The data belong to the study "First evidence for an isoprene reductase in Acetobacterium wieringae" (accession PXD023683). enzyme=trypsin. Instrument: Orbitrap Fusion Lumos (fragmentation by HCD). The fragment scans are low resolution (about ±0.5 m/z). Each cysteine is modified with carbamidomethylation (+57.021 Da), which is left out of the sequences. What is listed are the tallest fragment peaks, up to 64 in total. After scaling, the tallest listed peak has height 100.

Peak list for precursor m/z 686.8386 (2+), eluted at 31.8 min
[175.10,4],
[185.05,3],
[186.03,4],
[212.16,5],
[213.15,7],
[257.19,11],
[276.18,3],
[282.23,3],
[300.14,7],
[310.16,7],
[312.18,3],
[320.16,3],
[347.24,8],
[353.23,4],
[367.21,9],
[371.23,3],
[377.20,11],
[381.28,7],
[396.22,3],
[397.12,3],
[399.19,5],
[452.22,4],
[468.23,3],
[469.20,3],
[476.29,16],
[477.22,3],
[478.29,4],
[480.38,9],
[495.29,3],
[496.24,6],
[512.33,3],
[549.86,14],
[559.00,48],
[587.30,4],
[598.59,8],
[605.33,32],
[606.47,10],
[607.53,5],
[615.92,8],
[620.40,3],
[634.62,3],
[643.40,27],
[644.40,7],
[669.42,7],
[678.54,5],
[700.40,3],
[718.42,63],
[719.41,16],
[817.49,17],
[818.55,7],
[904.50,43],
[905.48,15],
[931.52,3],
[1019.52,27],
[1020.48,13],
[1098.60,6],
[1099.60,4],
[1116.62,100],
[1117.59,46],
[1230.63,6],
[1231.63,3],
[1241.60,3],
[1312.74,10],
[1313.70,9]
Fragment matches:
175.10: y1
257.19: b3
276.18: y2
347.24: y3
452.22: b5-NH3
469.20: b5
476.29: y4
477.22: y4 M+1
549.86: y10-H2O++
559.00: y10++
587.30: y5-H2O
605.33: y5
606.47: y5 M+1
615.92: y11++
700.40: y6-H2O
718.42: y6
719.41: y6 M+1
817.49: y7
818.55: y7 M+1
904.50: y8
905.48: y8 M+1
1019.52: y9
1020.48: y9 M+1
1098.60: y10-H2O
1116.62: y10
1117.59: y10 M+1
1230.63: y11
1231.63: y11 M+1
Candidate: AANPDSVLEEATR (confident)
PTMs: none; Calculated monoisotopic mass: 1371.6630 Da; Error: -0.3 ppm; Matched intensity: 72%; Cleavages seen: 11 of 12; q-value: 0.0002; Precursor neutral mass: 1371.663 Da